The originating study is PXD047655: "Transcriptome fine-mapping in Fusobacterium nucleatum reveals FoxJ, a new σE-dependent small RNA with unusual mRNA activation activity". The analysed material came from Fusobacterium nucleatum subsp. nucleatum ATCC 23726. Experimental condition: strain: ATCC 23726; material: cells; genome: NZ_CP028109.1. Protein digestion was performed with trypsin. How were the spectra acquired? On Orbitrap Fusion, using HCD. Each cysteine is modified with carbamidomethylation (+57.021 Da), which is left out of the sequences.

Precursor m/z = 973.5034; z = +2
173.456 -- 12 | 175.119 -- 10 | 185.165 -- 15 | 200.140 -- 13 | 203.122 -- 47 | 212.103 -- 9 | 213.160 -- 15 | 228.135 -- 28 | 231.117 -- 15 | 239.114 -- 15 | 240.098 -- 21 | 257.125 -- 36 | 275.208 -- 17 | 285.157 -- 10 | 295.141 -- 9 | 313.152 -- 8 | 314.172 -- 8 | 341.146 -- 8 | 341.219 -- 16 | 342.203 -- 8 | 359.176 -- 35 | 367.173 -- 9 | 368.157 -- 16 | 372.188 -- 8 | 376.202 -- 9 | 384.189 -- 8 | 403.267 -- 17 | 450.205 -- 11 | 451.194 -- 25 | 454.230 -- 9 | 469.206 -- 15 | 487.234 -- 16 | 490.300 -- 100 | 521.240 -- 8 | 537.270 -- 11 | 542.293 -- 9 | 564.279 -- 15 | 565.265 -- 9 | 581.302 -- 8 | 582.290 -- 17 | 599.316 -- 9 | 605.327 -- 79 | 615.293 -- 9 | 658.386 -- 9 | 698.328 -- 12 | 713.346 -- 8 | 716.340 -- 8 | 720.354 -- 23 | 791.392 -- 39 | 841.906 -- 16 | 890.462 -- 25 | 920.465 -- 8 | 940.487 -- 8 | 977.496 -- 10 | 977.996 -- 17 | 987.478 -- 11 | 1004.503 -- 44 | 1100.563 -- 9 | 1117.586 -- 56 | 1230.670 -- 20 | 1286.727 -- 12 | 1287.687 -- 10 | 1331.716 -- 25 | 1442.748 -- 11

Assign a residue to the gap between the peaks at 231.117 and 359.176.
The match is glutamine (Q): gap 128.059, residue mass 128.059.

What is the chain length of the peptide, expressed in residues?
A total of 18 residues.

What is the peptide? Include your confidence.
* MVQQQTILNVADN(+0.98)SGAKK (99%)

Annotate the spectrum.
[(200.140, "internal AK"), (203.122, "a2"), (228.135, "internal VQ"), (231.117, "b2"), (257.125, "internal QQ"), (275.208, "y2"), (285.157, "internal NVA"), (341.219, "internal ILN"), (359.176, "b3"), (403.267, "y4"), (487.234, "b4"), (490.300, "y5"), (605.327, "y6"), (615.293, "b5"), (698.328, "b6-H2O"), (716.340, "b6"), (720.354, "y7"), (791.392, "y8"), (890.462, "y9"), (987.478, "y10-NH3"), (1004.503, "y10"), (1100.563, "y11-NH3"), (1117.586, "y11"), (1230.670, "y12"), (1331.716, "y13"), (1442.748, "y14-NH3")]

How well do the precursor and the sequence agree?
Calculation gives m/z 973.5042, hence an error of -0.8 ppm.

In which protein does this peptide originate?
Large ribosomal subunit protein uL14 (rplN, Q8RIG5), residues 1 to 18.

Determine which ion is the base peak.
m/z 490.300 is labelled y5, which refers to the last 5 residues (SGAKK), charge 1+.

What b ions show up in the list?
b2, b3, b4, b5 and b6.